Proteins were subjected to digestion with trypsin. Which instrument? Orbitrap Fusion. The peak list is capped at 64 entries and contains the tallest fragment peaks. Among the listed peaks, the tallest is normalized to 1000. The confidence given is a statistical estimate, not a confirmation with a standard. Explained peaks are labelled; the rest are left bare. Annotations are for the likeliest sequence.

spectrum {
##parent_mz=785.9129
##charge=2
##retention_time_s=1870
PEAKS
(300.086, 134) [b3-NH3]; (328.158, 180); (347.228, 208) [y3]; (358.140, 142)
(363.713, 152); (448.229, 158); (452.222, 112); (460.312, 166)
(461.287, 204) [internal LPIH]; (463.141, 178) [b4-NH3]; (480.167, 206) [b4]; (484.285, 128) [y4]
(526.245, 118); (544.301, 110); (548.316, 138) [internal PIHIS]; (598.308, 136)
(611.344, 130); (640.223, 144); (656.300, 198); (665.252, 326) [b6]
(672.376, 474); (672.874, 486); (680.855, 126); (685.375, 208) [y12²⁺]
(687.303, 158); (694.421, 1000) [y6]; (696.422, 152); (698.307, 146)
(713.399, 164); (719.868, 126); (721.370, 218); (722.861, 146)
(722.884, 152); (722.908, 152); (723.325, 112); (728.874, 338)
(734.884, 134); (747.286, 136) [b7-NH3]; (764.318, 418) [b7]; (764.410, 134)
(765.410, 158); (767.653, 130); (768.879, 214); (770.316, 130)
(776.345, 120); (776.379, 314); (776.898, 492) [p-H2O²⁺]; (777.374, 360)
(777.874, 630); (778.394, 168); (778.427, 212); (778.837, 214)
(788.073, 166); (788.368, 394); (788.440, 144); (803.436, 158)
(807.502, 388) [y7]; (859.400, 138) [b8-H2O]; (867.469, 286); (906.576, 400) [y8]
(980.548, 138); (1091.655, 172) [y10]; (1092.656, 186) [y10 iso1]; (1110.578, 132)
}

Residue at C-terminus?
Lysine (K).

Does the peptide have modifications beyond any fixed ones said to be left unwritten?
No, nothing to report.

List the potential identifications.
NSDYGQVLPIHISK (0.99)